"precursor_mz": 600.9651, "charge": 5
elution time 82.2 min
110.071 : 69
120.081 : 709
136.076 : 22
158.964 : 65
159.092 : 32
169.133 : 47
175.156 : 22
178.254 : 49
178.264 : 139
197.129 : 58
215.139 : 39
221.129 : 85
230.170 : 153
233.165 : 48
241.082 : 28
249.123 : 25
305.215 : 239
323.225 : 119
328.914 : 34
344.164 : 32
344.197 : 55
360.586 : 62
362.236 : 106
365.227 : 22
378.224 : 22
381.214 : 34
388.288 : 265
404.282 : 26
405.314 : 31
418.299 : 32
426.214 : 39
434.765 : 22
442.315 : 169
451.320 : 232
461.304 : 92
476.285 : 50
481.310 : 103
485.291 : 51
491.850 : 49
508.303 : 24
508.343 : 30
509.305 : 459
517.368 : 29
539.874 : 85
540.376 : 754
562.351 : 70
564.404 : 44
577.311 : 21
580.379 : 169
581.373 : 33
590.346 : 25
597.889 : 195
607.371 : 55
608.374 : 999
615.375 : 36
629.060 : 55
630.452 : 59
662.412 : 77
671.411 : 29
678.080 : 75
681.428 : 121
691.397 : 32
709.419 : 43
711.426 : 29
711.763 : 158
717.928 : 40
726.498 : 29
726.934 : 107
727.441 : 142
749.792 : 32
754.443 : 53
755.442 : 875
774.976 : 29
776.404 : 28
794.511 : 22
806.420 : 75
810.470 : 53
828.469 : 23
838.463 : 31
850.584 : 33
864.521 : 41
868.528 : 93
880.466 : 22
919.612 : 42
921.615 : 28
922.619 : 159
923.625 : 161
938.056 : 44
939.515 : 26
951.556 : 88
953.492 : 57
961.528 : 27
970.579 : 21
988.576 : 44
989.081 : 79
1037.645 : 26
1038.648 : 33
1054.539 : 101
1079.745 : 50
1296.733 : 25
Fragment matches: y1 451.320; y2²⁺ 442.315; y3²⁺ 491.850; y4 1079.745; y4²⁺ 540.376; y4³⁺ 360.586; y5²⁺ 597.889; y6²⁺ 662.412; y7²⁺ 726.934; y8³⁺ 629.060; y9³⁺ 678.080; y10³⁺ 711.763; b1 362.236; b2 509.305; b3 608.374; b4 755.442; b5 868.528; b8²⁺ 774.976; b11²⁺ 961.528; y7-H2O²⁺ 717.928; b6-H2O 951.556; a2 481.310; a3 580.379; PV-CO internal 169.133; PV internal 197.129; IT internal 215.139; TF-CO internal 221.129; TF internal 249.123; K(tmtpro)E internal 562.351; TFK(tmtpro) internal 681.428; K(tmtpro)EE internal 691.397; FK(tmtpro)E internal 709.419; ITFK(tmtpro) internal 794.511; K(tmtpro)EED internal 806.420; TFK(tmtpro)E internal 810.470; FK(tmtpro)EE internal 838.463; immonium F 120.081; intact tag 305.215; y7²⁺ isotope 727.441
Best hit: (tmtpro)-GFVFITFK(tmtpro)EEDPVK(tmtpro)K(tmtpro)
P(correct): 99%
Modified residues: a TMTpro tag on the N-terminus, a TMTpro tag on K8, a TMTpro tag on K14 and a TMTpro tag on K15
Chemical formula: C118[13C]28H230N22[15N]8O35
Monoisotopic mass: 2999.7842 Da
Precursor mass error: +1.6 ppm
Matched intensity: 68%
Bonds covered: 14 of 14
From protein: Heterogeneous nuclear ribonucleoprotein A/B (Hnrnpab, Q99020)
Observed mass: 2999.789 Da

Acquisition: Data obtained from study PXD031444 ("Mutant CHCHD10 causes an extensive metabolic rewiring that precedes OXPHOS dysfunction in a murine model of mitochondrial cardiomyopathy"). Source organism: Mus musculus. Sample conditions: material: heart. Protein cleavage by trypsin. The peptide ions were fragmented by HCD; the mass spectrometer was Orbitrap Fusion Lumos.